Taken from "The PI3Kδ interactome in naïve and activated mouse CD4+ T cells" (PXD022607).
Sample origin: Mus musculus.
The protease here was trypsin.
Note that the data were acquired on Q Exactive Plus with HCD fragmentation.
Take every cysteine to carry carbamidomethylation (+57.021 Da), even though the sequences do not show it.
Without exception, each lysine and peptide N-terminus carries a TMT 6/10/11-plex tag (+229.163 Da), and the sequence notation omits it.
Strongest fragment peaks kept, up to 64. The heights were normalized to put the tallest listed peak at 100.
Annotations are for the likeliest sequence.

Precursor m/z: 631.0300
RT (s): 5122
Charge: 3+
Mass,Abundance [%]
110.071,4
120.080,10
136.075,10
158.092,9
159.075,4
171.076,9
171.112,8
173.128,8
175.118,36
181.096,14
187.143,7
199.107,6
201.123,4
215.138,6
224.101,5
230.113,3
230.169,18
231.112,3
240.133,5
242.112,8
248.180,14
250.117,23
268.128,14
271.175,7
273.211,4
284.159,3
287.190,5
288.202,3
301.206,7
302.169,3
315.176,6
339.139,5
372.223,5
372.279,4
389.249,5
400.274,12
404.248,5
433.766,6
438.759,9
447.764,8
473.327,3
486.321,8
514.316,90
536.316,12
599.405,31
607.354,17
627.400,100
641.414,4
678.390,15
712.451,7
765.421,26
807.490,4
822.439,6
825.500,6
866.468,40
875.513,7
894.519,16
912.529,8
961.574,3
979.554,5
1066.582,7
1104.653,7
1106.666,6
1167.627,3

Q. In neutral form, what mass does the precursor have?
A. Mass (neutral) 1890.068 Da, computed as (m/z − 1.00728) × 3.

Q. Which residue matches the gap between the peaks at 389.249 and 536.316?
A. For a gap of 147.067, the match is phenylalanine (F), with residue mass 147.068.

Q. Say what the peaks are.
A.
175.118	y1
288.202	y2
389.249	y3
536.316	y4
607.354	y5
678.390	y6
765.421	y7
866.468	y8
979.554	y9
1066.582	y10
1167.627	y11
287.190	b1
400.274	b2
514.316	b3
627.400	b4
825.500	b6
912.529	b7
158.092	y1-NH3
271.175	y2-NH3
372.223	y3-NH3
807.490	b6-H2O
894.519	b7-H2O
372.279	a2
486.321	a3
599.405	a4
159.075	internal SA
171.112	internal PT-CO
173.128	internal SI-CO
181.096	internal PT-H2O
187.143	internal IT-CO
199.107	internal PT
201.123	internal SI
215.138	internal IT
230.113	internal SAA
284.159	internal TSI-H2O
302.169	internal TSI
120.080	immonium F
230.169	intact tag

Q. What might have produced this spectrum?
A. GLNLPTSITSAAFTLR
Confidence: 0.99
Other contenders: n/a

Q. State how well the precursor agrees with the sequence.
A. Against the calculated m/z of 631.0332, the error is -5.1 ppm.

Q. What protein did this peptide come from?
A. AT-rich interactive domain-containing protein 3A (Arid3a, Q62431), residues 305 to 320 (other genes whose proteins hold it: 1).